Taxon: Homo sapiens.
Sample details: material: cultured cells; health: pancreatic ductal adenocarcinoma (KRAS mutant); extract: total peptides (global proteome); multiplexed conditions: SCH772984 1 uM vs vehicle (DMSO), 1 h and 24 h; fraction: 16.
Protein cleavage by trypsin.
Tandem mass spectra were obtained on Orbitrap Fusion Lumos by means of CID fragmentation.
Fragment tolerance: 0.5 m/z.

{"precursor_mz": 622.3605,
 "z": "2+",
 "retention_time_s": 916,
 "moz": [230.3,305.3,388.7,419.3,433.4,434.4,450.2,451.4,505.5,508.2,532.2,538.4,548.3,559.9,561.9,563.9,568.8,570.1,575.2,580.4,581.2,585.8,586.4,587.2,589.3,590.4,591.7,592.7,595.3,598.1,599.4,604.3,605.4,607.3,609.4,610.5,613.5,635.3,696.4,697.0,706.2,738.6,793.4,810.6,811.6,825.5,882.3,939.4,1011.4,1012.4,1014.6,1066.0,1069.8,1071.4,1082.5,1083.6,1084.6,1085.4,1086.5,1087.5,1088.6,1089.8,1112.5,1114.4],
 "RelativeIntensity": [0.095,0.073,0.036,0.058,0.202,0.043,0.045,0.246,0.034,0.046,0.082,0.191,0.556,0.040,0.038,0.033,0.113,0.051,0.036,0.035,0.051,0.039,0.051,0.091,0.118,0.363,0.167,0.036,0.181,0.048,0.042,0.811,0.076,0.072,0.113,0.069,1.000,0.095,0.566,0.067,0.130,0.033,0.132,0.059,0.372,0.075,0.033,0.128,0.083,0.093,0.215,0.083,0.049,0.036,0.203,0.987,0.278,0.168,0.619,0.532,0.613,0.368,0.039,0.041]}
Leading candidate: (+304.21)-GGSEASK(+304.21) [90%] / (+304.21)-GGESASK(+304.21) [10%]
Mods: a TMTpro tag on the N-terminus and a TMTpro tag on K7
Monoisotopic mass: 1242.7065 Da
Precursor error: -0.1 ppm
Cleavages seen: 5 of 6
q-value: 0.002
Protein match: Cyclin-dependent kinase 13 (CDK13, Q14004)
Neutral mass: 1242.706 Da
Order taken from the database: G1-G2
Ion assignments (best match): 419.3 is b2; 433.4 is y1-H2O; 451.4 is y1; 538.4 is y2; 607.3 is a4; 609.4 is y3; 613.5 is p-H2O++; 635.3 is b4; 706.2 is b5; 738.6 is y4; 793.4 is b6; 825.5 is y5